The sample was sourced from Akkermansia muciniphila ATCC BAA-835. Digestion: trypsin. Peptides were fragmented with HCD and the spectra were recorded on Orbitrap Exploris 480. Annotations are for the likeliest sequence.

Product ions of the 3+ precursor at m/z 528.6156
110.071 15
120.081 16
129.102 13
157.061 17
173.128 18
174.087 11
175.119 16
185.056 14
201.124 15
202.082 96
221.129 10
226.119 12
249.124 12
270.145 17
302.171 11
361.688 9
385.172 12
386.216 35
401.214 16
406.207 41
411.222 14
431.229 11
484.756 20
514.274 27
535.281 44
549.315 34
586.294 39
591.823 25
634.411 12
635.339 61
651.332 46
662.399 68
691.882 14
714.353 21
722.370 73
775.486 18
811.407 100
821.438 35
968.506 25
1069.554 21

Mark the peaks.
  175.12 y1
  386.22 y3
  514.27 y4
  651.33 y5
  722.37 y6
  361.69 y6(2+)
  821.44 y7
  411.22 y7(2+)
  968.51 y8
  484.76 y8(2+)
  1069.55 y9
  535.28 y9(2+)
  591.82 y10(2+)
  635.34 y11(2+)
  691.88 y12(2+)
  202.08 b2
  249.12 y4-NH3(2+)
  185.06 b2-NH3
  385.17 b4-NH3
  174.09 a2
  173.13 int IS-CO
  201.12 int IS
  226.12 int QP
  302.17 int SLT
  110.07 immonium H
  120.08 immonium F

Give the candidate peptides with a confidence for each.
* SNISLTFVAHQPNR (0.99)
Another precursor seems to contribute: IAHLNLLPQGQPER/3 at m/z 529.30, with y3 401.21, b5 549.32, y5 586.29, b6 662.40, y6 714.35, b7 775.49, y7 811.41